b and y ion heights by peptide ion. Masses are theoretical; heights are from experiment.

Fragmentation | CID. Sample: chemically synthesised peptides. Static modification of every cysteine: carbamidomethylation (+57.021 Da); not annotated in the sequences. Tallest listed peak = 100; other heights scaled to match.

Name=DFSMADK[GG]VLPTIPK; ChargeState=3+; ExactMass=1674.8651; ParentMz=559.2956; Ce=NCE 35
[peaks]
244.166/24 <y2>
263.103/9 <b2>
278.179/13 <y5++>
334.721/9 <y6++>
350.135/3 <b3>
357.250/4 <y3>
455.192/9 <b7++>
458.297/4 <y4>
481.175/3 <b4>
504.726/13 <b8++>
505.324/11 <y8++>
552.212/2 <b5>
598.356/7 <y10++>
609.795/2 <b10++>
660.319/3 <b11++>
663.876/4 <y11++>
667.239/10 <b6>
668.434/27 <y6>
707.392/100 <y12++>
716.861/3 <b12++>
767.503/5 <y7>
780.926/2 <y13++>
909.377/4 <b7>
1008.445/13 <b8>
1009.640/6 <y8>
1121.530/3 <b9>

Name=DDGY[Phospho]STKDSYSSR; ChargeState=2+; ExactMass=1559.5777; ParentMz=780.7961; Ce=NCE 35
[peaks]
262.151/5 <y2>
288.083/3 <b3>
349.183/9 <y3>
357.656/1 <y6++>
421.704/2 <y7++>
512.246/15 <y4>
515.744/6 <y9++>
531.112/10 <b4>
599.278/54 <y5>
606.708/2 <b10++>
618.144/5 <b5>
637.258/7 <y10++>
650.224/3 <b11++>
665.769/86 <y11++>
714.305/73 <y6>
719.192/7 <b6>
723.283/100 <y12++>
842.400/24 <y7>
847.287/7 <b7>
943.448/16 <y8>
962.314/20 <b8>
1030.480/31 <y9>
1049.346/4 <b9>
1212.409/2 <b10>
1330.531/2 <y11>
1386.473/2 <b12>

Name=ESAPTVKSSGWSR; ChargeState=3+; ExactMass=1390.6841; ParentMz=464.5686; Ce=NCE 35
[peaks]
224.619/8 <y3++>
253.130/8 <y4++>
262.151/12 <y2>
296.646/8 <y5++>
340.162/8 <y6++>
357.195/4 <b7++>
404.209/100 <y7++>
444.227/8 <b9++>
448.230/25 <y3>
453.743/42 <y8++>
504.267/37 <y9++>
505.252/37 <y4>
552.793/46 <y10++>
588.312/8 <y11++>
592.284/12 <y5>
679.316/4 <y6>

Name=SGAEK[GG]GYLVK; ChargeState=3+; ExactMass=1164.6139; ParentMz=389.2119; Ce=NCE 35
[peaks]
145.061/20 <b2>
147.113/15 <y1>
180.136/2 <y3++>
216.098/14 <b3>
246.181/20 <y2>
261.668/12 <y4++>
290.179/4 <y5++>
294.143/31 <b5++>
322.654/6 <b6++>
345.140/32 <b4>
359.265/51 <y3>
404.185/11 <b7++>
411.248/46 <y6++>
460.727/9 <b8++>
475.769/18 <y7++>
510.261/4 <b9++>
511.287/100 <y8++>
522.329/27 <y4>
539.798/35 <y9++>
579.350/57 <y5>
587.278/6 <b5>
644.300/5 <b6>
807.363/4 <b7>
821.488/2 <y6>
920.447/5 <b8>

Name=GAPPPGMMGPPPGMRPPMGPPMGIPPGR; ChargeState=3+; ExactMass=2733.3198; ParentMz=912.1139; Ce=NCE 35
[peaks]
969.997/67 <y19++>
998.508/67 <y20++>
1064.028/33 <y21++>
1206.612/33 <y12>
1255.111/100 <y25++>

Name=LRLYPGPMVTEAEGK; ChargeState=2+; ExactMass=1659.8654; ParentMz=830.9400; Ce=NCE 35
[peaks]
270.192/9 <b2>
333.177/8 <y3>
367.190/2 <y7++>
383.277/12 <b3>
399.237/4 <b7++>
404.214/29 <y4>
432.710/1 <y8++>
464.757/3 <b8++>
514.292/11 <b9++>
533.257/12 <y5>
546.340/75 <b4>
558.274/4 <y11++>
564.815/7 <b10++>
629.337/6 <b11++>
634.304/44 <y6>
639.805/3 <y12++>
643.393/10 <b5>
664.855/8 <b12++>
696.347/2 <y13++>
700.414/23 <b6>
729.376/11 <b13++>
733.373/18 <y7>
757.887/10 <b14++>
774.398/6 <y14++>
797.467/17 <b7>
864.413/3 <y8>
928.507/27 <b8>
961.466/13 <y9>
1018.487/10 <y10>
1027.576/71 <b9>
1115.540/100 <y11>
1128.623/26 <b10>
1257.666/65 <b11>
1278.604/10 <y12>
1328.703/45 <b12>
1391.688/11 <y13>
1457.746/94 <b13>
1514.767/27 <b14>

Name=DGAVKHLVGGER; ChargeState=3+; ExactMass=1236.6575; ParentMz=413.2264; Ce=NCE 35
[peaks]
173.056/13 <b2>
175.119/12 <y1>
244.093/20 <b3>
259.140/7 <y5++>
304.162/4 <y2>
304.661/9 <b6++>
315.682/10 <y6++>
343.161/6 <b4>
361.183/48 <y3>
384.212/25 <y7++>
418.204/100 <y4>
439.248/4 <b9++>
448.259/19 <y8++>
497.793/49 <y9++>
517.273/72 <y5>
532.280/6 <b11++>
533.312/14 <y10++>
561.823/7 <y11++>
608.315/20 <b6>
630.357/9 <y6>
721.399/16 <b7>
767.416/6 <y7>

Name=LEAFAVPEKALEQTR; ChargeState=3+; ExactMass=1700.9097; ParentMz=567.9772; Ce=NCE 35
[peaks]
175.119/6 <y1>
243.134/3 <b2>
276.167/20 <y2>
323.680/11 <y5++>
359.198/12 <y6++>
404.225/38 <y3>
461.239/1 <b4>
487.767/3 <y8++>
493.271/21 <b9++>
528.790/88 <b10++>
532.277/5 <b5>
533.268/100 <y4>
536.293/6 <y9++>
585.332/65 <b11++>
621.346/3 <y11++>
631.345/19 <b6>
646.352/48 <y5>
649.853/56 <b12++>
694.880/2 <y12++>
713.882/41 <b13++>
717.389/29 <y6>
728.398/5 <b7>
730.399/8 <y13++>
764.406/42 <b14++>
794.920/4 <y14++>
857.440/1 <b8>
985.535/12 <b9>
1056.572/14 <b10>
1169.656/3 <b11>
1170.648/2 <y10>

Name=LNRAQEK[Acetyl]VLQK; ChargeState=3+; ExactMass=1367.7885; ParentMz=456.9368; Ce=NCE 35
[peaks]
147.113/11 <y1>
192.621/1 <b3++>
228.134/12 <b2>
244.166/3 <y4++>
275.171/16 <y2>
292.169/20 <b5++>
329.218/13 <y5++>
356.690/16 <b6++>
384.235/20 <b3>
388.255/54 <y3>
393.740/8 <y6++>
441.743/51 <b7++>
487.324/68 <y4>
491.277/41 <b8++>
493.287/4 <y8++>
547.819/32 <b9++>
571.338/37 <y9++>
583.331/20 <b5>
611.849/41 <b10++>
628.359/100 <y10++>
657.429/38 <y5>
712.374/11 <b6>
786.472/34 <y6>
882.479/5 <b7>
914.531/1 <y7>
981.548/6 <b8>
1094.632/1 <b9>

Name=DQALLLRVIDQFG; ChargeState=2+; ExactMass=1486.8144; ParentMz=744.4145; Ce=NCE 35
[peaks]
223.108/3 <y2>
244.093/8 <b2>
315.130/2 <b3>
351.166/3 <y3>
417.727/1 <y7++>
428.214/3 <b4>
466.193/17 <y4>
474.269/1 <y8++>
511.821/3 <b9++>
530.811/1 <y9++>
541.298/3 <b5>
569.335/6 <b10++>
579.277/6 <y5>
587.353/4 <y10++>
622.872/4 <y11++>
633.364/32 <b11++>
654.382/5 <b6>
678.346/12 <y6>
686.901/3 <y12++>
706.898/100 <b12++>
810.483/4 <b7>
834.447/11 <y7>
909.552/8 <b8>
947.531/7 <y8>
1022.636/47 <b9>
1060.615/6 <y9>
1137.663/10 <b10>
1173.699/3 <y10>
1244.736/3 <y11>
1265.721/15 <b11>

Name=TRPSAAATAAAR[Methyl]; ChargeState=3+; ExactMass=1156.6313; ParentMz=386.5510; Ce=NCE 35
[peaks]
129.582/4 <b2++>
189.135/8 <y1>
201.627/6 <y4++>
221.624/2 <b4++>
252.150/25 <y5++>
257.143/4 <b5++>
258.156/6 <b2>
260.172/24 <y2>
287.669/13 <y6++>
292.661/21 <b6++>
323.188/5 <y7++>
328.180/47 <b7++>
331.209/91 <y3>
355.209/8 <b3>
358.706/15 <y8++>
378.704/76 <b8++>
402.246/44 <y4>
414.222/100 <b9++>
442.241/17 <b4>
449.741/43 <b10++>
450.749/4 <y10++>
485.259/8 <b11++>
503.294/31 <y5>
513.278/13 <b5>
528.799/2 <y11++>
574.331/4 <y6>
584.315/17 <b6>
655.352/14 <b7>
756.400/2 <b8>